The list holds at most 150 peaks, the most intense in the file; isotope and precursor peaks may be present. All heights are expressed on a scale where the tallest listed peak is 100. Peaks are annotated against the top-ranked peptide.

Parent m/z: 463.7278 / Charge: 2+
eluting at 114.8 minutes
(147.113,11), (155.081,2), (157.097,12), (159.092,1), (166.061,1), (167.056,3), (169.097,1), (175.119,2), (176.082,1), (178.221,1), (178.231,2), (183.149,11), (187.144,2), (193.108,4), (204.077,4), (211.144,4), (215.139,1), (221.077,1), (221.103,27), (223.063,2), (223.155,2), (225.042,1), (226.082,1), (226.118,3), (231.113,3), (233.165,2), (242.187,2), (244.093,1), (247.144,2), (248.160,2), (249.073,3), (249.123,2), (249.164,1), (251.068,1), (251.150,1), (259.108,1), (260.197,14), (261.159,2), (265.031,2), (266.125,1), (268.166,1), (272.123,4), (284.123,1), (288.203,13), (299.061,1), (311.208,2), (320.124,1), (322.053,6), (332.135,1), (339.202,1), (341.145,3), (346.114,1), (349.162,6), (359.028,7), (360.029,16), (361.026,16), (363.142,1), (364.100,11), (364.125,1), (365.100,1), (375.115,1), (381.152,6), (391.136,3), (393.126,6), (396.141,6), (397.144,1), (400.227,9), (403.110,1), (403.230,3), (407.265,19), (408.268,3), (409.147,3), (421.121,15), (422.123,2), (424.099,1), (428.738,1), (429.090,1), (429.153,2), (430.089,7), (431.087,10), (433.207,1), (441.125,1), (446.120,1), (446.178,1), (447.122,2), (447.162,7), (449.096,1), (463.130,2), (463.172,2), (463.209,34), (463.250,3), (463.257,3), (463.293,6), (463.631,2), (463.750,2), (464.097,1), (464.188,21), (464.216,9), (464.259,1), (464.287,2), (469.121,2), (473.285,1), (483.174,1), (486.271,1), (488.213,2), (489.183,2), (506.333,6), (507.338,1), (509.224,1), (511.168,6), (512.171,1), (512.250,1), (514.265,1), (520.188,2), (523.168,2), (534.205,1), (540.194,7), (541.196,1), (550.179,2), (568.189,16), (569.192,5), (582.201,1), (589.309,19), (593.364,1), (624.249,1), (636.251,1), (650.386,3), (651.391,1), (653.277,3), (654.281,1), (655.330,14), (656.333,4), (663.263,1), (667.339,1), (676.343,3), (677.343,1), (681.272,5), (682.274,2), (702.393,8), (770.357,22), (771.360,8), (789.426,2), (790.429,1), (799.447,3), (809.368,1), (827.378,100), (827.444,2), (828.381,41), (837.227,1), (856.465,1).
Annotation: 827.38 y7; 828.38 y7 iso1; 770.36 y6; 407.27 y3; 421.12 b4; 655.33 y5; 260.20 y2; 157.10 b2; 147.11 y1; 364.10 int DC(mmts)V; 771.36 y6 iso1; 511.17 int DC(mmts)VF; 396.14 int C(mmts)VF; 393.13 a4; 506.33 y4; 322.05 int GDC(mmts); 656.33 y5 iso1; 272.12 b3; 408.27 y3 iso1; 242.19 y2-H2O; 422.12 b4 iso1; 520.19 b5; 809.37 y7-H2O; 507.34 y4 iso1; 512.17 int DC(mmts)VF iso1; 365.10 int DC(mmts)V iso1; 509.22 int C(mmts)VFI; 397.14 int C(mmts)VF iso1; 403.11 b4-H2O
Assignment: VGDC(mmts)VFIK (confident)
Theoretical neutral mass: 925.4401 Da
Precursor mass error: +1.0 ppm
Intensity explained: 43%
Bond coverage: 7 of 7
Protein: Protein polybromo-1 (Pbrm1, Q8BSQ9)
Residues: 1160-1167
Organism: Mus musculus

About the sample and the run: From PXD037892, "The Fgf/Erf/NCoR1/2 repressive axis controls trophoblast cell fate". Sample: Mus musculus. The sample: strain: TSGFP trophoblast stem cell line; material: trophoblast stem cells; genotype: Tbl1x-3xFlag overexpression; treatment: PD0325901; dose: 3 µM; extract: anti-FLAG co-immunoprecipitation of nuclear extract, on-bead digest; method: Orbitrap Fusion Lumos. The proteins had been digested by trypsin. Fragmented by HCD.